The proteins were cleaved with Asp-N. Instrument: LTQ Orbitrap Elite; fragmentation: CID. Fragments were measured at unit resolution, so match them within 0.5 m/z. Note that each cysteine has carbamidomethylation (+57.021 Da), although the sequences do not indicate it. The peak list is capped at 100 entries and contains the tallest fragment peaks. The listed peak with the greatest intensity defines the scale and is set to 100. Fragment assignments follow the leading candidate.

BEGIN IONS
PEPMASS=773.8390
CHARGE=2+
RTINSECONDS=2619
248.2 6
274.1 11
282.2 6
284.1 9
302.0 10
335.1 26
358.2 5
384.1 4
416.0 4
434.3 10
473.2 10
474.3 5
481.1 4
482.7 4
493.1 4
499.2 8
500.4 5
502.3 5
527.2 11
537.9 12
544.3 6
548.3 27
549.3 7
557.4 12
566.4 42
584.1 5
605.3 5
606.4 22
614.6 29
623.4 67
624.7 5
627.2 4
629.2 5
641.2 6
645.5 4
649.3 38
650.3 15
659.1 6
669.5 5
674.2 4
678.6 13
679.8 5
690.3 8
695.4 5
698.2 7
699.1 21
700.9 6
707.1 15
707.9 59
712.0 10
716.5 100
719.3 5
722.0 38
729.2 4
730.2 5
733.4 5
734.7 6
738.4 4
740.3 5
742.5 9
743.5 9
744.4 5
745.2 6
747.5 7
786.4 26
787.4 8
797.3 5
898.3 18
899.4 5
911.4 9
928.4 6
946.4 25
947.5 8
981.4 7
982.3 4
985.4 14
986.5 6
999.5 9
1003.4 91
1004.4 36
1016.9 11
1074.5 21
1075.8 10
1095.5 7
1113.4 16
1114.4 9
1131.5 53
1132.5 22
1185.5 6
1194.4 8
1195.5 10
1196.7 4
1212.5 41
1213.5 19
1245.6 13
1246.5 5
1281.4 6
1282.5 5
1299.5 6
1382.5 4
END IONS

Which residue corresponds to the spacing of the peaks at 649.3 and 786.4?
They sit 137.1 apart, and that matches histidine (H) (residue mass 137.1).

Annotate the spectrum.
248.2 -> y2, 335.1 -> y3, 434.3 -> y4, 548.3 -> y5, 649.3 -> y6, 786.4 -> y7, 946.4 -> y8, 1003.4 -> y9, 502.3 -> y9++, 1074.5 -> y10, 537.9 -> y10++, 1131.5 -> y11, 566.4 -> y11++, 1245.6 -> y12, 623.4 -> y12++, 716.5 -> y13++, 302.0 -> b2, 416.0 -> b3, 473.2 -> b4, 898.3 -> b8, 1113.4 -> b10, 1212.5 -> b11, 1299.5 -> b12, 928.4 -> y8-H2O, 985.4 -> y9-H2O, 284.1 -> b2-H2O, 527.2 -> b5-NH3, 981.4 -> b9-H2O, 1095.5 -> b10-H2O, 1194.4 -> b11-H2O, 1281.4 -> b12-H2O, 1382.5 -> b13-H2O, 274.1 -> a2, 557.4 -> b10++ or y11-H2O++, 549.3 -> y5 isotope, 650.3 -> y6 isotope, 787.4 -> y7 isotope, 899.4 -> b8 isotope, 947.5 -> y8 isotope, 1004.4 -> y9 isotope, 1114.4 -> b10 isotope, 1132.5 -> y11 isotope, 1213.5 -> b11 isotope, 1246.5 -> y12 isotope

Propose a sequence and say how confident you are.
  DWNGAGCHTNVSTK, 99%

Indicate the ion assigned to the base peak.
m/z 716.5: y13++, the last 13 residues (WNGAGCHTNVSTK), charge 2+.